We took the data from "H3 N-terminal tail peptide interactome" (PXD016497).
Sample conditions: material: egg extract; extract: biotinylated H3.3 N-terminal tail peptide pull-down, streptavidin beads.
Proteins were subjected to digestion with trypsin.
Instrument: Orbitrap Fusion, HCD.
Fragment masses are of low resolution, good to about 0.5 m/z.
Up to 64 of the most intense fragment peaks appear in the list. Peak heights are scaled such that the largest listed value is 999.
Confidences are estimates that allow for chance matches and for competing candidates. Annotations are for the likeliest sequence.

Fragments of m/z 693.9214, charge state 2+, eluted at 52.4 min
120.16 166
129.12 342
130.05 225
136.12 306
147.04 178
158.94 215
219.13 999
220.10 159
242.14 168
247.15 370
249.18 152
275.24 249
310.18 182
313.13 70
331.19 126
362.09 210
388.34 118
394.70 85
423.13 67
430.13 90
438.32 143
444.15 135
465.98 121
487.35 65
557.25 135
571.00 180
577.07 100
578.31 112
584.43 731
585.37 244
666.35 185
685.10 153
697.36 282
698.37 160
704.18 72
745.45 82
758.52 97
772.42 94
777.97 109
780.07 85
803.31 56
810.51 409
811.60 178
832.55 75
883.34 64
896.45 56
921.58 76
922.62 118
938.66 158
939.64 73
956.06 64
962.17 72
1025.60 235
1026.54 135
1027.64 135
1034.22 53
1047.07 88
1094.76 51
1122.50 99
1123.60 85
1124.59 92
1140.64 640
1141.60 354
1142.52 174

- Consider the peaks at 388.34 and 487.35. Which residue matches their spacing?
  Measured gap 99.01 versus residue mass 99.07: a match to valine (V).

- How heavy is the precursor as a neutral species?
  1385.828 Da, i.e. (m/z − 1.00728) × 2.

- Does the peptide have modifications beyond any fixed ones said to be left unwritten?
  Modifications to report: none.

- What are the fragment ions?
  147.04,y1
275.24,y2
388.34,y3
487.35,y4
584.43,y5
697.36,y6
810.51,y7
938.66,y8
1025.60,y9
1140.64,y10
571.00,y10 2+
247.15,b2
362.09,b3
577.07,b5
803.31,b7
129.12,y1-H2O
921.58,y8-NH3
883.34,b8-NH3
1094.76,b10-H2O
219.13,a2
685.10,precursor-H2O 2+
585.37,y5 13C
698.37,y6 13C
811.60,y7 13C
939.64,y8 13C
1026.54,y9 13C
1141.60,y10 13C

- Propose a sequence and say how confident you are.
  {"FVDSQLLPVIKK": "99%"}